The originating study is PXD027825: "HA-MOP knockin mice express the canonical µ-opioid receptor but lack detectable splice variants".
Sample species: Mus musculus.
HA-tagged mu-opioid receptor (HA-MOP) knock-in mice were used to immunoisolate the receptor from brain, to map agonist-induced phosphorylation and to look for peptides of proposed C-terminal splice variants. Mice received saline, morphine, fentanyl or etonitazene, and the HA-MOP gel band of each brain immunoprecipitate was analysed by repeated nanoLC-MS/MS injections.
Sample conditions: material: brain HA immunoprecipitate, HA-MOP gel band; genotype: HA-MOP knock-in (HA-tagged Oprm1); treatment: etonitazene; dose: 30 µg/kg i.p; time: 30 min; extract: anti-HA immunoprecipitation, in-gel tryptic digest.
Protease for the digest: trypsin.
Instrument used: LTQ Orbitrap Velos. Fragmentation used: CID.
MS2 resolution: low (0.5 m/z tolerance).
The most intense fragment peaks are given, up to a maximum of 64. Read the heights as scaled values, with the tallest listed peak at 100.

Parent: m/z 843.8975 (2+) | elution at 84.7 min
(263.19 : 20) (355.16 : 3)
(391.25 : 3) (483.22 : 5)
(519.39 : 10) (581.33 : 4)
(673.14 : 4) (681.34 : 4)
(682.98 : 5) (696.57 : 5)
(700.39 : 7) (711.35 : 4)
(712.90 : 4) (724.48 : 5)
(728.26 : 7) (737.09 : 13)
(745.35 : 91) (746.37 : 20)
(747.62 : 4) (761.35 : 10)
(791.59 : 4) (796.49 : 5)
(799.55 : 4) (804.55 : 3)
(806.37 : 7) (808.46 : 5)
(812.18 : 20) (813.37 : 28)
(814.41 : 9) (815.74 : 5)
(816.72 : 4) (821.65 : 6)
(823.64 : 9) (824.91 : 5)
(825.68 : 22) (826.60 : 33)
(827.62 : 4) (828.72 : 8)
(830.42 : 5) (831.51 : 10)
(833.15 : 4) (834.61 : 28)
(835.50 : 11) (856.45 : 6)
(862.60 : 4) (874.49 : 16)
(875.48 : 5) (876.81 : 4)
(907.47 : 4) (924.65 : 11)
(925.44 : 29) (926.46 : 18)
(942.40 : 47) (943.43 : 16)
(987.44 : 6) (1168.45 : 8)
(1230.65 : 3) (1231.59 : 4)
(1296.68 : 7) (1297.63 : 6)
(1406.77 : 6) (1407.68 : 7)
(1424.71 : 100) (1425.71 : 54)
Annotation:
y2 263.19
y3 391.25
y4 519.39
y6 745.35
y7 874.49
y8 987.44
y10 1230.65
y12++ 737.09
b6 700.39
b7 813.37
b8 942.40
b10 1168.45
b11 1296.68
b12 1424.71
b13++ 761.35
y7-H2O 856.45
b7-NH3 796.49
b8-NH3 925.44
b12-H2O 1406.77
b12-NH3 1407.68
precursor-H2O++ 834.61
y6 iso1 746.37
b7 iso1 814.41
y7 iso1 875.48
b8-NH3 iso1 926.46
b8 iso1 943.43
b11 iso1 1297.63
b12 iso1 1425.71
Ranking:
* DVELNELEPEKQPM[Oxidation]	99%
Molecular formula: C71H115N17O28S; Explained intensity: 70%; Backbone bonds with an ion: 9 of 13; Protein match: Amino acid transporter heavy chain SLC3A2 (Slc3a2, P10852); Position in protein: 11-24